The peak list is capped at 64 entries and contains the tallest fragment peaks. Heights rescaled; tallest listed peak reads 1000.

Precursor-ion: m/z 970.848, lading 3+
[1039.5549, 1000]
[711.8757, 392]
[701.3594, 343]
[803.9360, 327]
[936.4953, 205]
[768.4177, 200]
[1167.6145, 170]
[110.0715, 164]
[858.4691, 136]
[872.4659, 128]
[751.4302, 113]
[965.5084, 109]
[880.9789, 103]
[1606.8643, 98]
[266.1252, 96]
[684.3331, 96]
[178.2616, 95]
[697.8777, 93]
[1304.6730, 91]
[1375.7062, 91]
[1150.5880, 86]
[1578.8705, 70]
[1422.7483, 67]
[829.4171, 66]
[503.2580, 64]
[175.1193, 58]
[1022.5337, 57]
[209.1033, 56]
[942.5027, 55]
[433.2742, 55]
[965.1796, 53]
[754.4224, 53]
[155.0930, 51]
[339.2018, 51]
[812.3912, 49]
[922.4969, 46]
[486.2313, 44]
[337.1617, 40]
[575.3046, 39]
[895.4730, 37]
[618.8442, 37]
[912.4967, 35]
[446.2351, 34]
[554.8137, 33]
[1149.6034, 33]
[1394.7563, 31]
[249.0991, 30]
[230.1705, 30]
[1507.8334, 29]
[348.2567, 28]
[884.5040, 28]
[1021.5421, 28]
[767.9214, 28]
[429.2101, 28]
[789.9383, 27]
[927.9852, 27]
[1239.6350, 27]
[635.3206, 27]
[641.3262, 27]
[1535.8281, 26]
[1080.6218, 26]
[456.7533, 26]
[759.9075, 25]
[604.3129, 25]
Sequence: (tmtpro)-QGHREPVQGEIAHQPLQPTGPSSR
Confidence: 99%
Modifications: a TMTpro tag on the N-terminus | Chemical formula: C118[13C]7H201N39[15N]2O39 | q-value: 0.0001 | Protein: Histidine-rich calcium-binding protein (Hrc, Q9WVE4) | Protein positions: 495-518 | Order taken from the database: G2-E5, P6-V7, G9-E10, P18-T19, P21-S23
Marked peaks: 1039.5549 -> y10, 711.8757 -> b10(2+), 701.3594 -> y7, 803.9360 -> b12(2+), 936.4953 -> b14(2+), 768.4177 -> b11(2+), 1167.6145 -> y11, 110.0715 -> Imm-H, 872.4659 -> b13(2+), 965.5084 -> parent-17(3+) 13C, 1606.8643 -> b12, 266.1252 -> internal HQ, 684.3331 -> y7-17, 1304.6730 -> y12, 1375.7062 -> y13, 1150.5880 -> y11-17, 1578.8705 -> a12, 1422.7483 -> b10, 829.4171 -> y8, 503.2580 -> y5, 175.1193 -> y1, 1022.5337 -> y10-17, 209.1033 -> internal AH, 942.5027 -> y9, 433.2742 -> b1, 965.1796 -> parent-17(3+), 339.2018 -> internal QPL, 812.3912 -> y8-17, 486.2313 -> y5-17, 337.1617 -> internal AHQ, 575.3046 -> y11-18(2+), 895.4730 -> b5-17, 618.8442 -> b8(2+), 912.4967 -> b5, 446.2351 -> y4, 554.8137 -> b7(2+), 1149.6034 -> y11-18, 1394.7563 -> a10, 1507.8334 -> a11, 884.5040 -> a5, 1021.5421 -> y10-18, 429.2101 -> y4-17, 927.9852 -> b14-17(2+), 1239.6350 -> y23(2+), 1535.8281 -> b11, 456.7533 -> b5(2+), 759.9075 -> b11-17(2+)

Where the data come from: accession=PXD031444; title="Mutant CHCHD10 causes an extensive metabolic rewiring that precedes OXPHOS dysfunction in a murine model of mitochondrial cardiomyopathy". Sample: Mus musculus. Conditions of this sample: material: heart. enzyme=trypsin. Acquired on Orbitrap Fusion Lumos with HCD.